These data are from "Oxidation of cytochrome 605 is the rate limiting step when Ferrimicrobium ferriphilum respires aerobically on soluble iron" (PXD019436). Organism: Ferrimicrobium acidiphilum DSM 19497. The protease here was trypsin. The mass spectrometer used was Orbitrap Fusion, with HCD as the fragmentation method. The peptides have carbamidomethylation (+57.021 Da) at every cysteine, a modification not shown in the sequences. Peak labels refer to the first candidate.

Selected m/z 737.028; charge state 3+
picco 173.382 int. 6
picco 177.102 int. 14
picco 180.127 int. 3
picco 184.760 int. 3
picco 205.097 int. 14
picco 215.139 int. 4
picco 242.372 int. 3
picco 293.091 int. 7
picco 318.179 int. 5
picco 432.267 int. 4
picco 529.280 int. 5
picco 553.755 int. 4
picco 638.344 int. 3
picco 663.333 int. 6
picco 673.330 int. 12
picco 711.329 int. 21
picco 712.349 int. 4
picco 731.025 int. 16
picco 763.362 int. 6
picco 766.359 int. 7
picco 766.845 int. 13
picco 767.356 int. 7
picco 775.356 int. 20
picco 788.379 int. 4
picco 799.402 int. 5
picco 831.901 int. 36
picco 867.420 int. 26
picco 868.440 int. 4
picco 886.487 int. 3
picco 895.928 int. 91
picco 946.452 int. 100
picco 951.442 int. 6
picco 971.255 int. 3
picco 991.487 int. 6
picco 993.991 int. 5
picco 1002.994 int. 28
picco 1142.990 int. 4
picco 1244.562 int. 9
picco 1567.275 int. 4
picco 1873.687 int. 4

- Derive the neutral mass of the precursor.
  Take the m/z, subtract 1.00728, multiply what remains by 3, and you get 2208.062 Da.

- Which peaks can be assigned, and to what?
  432.267	y3 +TRR
763.362	y6 +ESD
991.487	y8 +LD
553.755	y9^2+ +D
711.329	y12^2+ +SID
775.356	y13^2+ +Q
831.901	y14^2+ +I
867.420	y15^2+ +A
895.928	y16^2+ +G
946.452	y17^2+ +T
1002.994	y18^2+ +L
205.097	b2 +GF
318.179	b3 +L
766.359	y13-H2O^2+
766.845	y13-NH3^2+
993.991	y18-H2O^2+
529.280	b6-H2O
177.102	a2
731.025	precursor-H2O^3+
215.139	LT internal

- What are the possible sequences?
  GFLTGAIQSIDDLDESDTRR (prob. 0.99)

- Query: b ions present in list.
  b2 and b3.

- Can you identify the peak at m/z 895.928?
  The annotation at m/z 895.928 is y16^2+, which stands for the last 16 residues (GAIQSIDDLDESDTRR), charge 2+.

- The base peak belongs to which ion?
  The ion y17^2+ accounts for m/z 946.452: the last 17 residues (TGAIQSIDDLDESDTRR), charge 2+.